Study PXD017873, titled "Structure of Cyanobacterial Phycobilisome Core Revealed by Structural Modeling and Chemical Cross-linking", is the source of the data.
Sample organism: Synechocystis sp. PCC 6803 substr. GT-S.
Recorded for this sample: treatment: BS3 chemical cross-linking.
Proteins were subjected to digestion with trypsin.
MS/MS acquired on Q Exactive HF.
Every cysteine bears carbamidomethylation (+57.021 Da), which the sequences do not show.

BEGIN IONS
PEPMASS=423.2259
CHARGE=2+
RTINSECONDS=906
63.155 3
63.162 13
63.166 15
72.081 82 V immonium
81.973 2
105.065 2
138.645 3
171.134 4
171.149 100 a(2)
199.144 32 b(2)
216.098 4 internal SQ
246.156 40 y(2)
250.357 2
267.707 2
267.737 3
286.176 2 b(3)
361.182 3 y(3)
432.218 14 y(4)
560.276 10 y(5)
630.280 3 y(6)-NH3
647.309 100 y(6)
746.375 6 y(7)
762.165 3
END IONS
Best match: VVSQADAR, probability 99%
Elemental formula: C34H60N12O13
Bond coverage: 6 of 7
Protein's organism: Synechocystis sp.
Order not fixed by the main ion series: A7-R8